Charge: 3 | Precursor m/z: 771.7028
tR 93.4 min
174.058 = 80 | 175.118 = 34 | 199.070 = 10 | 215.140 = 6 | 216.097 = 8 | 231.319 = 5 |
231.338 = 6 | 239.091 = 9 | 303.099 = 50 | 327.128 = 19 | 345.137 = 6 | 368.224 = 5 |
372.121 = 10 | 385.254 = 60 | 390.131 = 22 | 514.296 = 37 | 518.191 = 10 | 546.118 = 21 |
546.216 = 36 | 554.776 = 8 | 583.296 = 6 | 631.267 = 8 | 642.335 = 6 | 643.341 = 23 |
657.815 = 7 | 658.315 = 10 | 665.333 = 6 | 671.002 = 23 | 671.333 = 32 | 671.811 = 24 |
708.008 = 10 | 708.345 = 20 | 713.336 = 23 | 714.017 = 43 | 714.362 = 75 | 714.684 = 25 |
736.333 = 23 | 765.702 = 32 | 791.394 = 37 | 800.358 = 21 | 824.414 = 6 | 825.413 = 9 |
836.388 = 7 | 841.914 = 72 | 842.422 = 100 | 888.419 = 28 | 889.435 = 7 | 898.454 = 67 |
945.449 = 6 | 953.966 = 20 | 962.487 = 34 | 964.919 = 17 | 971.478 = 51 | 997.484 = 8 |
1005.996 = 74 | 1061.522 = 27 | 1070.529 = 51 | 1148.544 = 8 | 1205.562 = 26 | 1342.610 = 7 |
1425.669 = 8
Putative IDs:
1. [Acetyl]-MESQLTRPYGHEQAEEPIR (99%)
Modifications: acetylation on the N-terminus
Molecular formula: C98H153N29O34S
Intensity explained: 83%
Backbone bonds with an ion: 16 of 18
Observed mass: 2312.087 Da
What each peak is: y7 = 842.42 | b1 = 174.06 | y17²⁺ = 1006.00 | y14²⁺ = 841.91 | y15²⁺ = 898.45 | y3 = 385.25 | y18²⁺ = 1070.53 | y8 = 971.48 | b2 = 303.10 | y18³⁺ = 714.02 | y4 = 514.30 | y13²⁺ = 791.39 | y1 = 175.12 | y16²⁺ = 962.49 | y17³⁺ isotope = 671.33 | p-H2O³⁺ = 765.70 | b7 = 888.42 | y18-H2O²⁺ = 1061.52 | b10 = 1205.56 | b11²⁺ = 671.81 | y5 = 643.34 | y12²⁺ = 713.34 | y17³⁺ = 671.00 | b12²⁺ = 736.33 | b3 = 390.13 | b13²⁺ = 800.36 | y16-NH3²⁺ = 953.97 | int ESQ-H2O = 327.13 | b16²⁺ = 964.92 | b4 = 518.19 | b3-H2O = 372.12 | y7-NH3 = 825.41 | y17-NH3²⁺ = 997.48 | int SQ = 216.10 | y9²⁺ = 554.78 | b9 = 1148.54 | b5 = 631.27 | y12 = 1425.67 | b11 = 1342.61 | y15-H2O²⁺ = 889.44 | y7-H2O = 824.41 | int ESQ = 345.14 | int LT = 215.14 | y3-NH3 = 368.22

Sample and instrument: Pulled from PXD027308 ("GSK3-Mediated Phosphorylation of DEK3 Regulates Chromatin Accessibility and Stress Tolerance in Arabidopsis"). The origin of the sample is Arabidopsis thaliana. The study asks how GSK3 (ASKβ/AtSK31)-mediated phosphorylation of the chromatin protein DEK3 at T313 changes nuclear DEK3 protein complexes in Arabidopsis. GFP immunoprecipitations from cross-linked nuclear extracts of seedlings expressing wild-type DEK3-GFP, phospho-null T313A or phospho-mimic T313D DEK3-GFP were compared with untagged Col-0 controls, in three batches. Sample details: material: seedling nuclei; time: 10 days old; genotype: DEK3 T313D-GFP (phospho-mimic); treatment: GFP immunoprecipitation; extract: anti-GFP pull-down of cross-linked nuclear extract. Protease for the digest: trypsin. The instrument in this experiment was Q Exactive; ions were fragmented by HCD.